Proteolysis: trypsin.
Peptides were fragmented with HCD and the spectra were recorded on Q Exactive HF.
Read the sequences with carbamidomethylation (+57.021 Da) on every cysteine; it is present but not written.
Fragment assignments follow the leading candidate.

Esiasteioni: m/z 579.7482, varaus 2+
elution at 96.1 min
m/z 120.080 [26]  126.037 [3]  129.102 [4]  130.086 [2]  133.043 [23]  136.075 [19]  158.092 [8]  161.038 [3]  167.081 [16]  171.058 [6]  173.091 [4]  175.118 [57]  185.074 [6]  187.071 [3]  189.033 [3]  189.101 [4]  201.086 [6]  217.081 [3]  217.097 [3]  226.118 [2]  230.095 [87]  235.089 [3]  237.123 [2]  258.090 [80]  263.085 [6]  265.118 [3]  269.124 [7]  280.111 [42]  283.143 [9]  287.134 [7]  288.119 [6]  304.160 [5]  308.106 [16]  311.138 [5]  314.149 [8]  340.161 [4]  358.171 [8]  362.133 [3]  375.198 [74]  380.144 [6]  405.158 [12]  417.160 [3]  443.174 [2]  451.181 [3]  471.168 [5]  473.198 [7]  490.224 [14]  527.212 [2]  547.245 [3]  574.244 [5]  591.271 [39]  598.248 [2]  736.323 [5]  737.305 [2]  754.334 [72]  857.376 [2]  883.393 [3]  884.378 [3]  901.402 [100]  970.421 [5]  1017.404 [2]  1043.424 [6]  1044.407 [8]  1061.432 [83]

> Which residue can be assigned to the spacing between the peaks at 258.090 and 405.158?
It works out to 147.068, which fits phenylalanine (F) (residue mass 147.068).

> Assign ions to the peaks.
175.118 y1 | 304.160 y2 | 375.198 y3 | 490.224 y4 | 591.271 y5 | 754.334 y6 | 901.402 y7 | 1061.432 y8 | 258.090 b2 | 405.158 b3 | 158.092 y1-NH3 | 287.134 y2-NH3 | 358.171 y3-NH3 | 473.198 y4-NH3 | 574.244 y5-NH3 | 736.323 y6-H2O | 737.305 y6-NH3 | 883.393 y7-H2O | 884.378 y7-NH3 | 1043.424 y8-H2O | 1044.407 y8-NH3 | 230.095 a2 | 173.091 internal AE-CO | 187.071 internal DA | 201.086 internal AE | 217.081 internal TD | 237.123 internal YT-CO | 265.118 internal YT | 280.111 internal CF-CO | 283.143 internal FY-CO | 288.119 internal TDA | 308.106 internal CF | 311.138 internal FY | 362.133 internal YTD-H2O | 380.144 internal YTD | 417.160 internal TDAE | 451.181 internal YTDA | 471.168 internal CFY | 527.212 internal FYTD | 120.080 imm F | 133.043 imm C(cam) | 136.075 imm Y

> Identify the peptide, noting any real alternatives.
PCFYTDAER
Estimated confidence: very strong, 99%
Lower-ranked matches: none in contention

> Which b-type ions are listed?
b2 and b3.

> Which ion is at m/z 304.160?
m/z 304.160, ion y2, the last 2 residues (ER), charge 1+.

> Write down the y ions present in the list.
y1, y2, y3, y4, y5, y6, y7 and y8.

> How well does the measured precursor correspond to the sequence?
The calculated m/z equals 579.7479; accordingly, the error equals +0.6 ppm.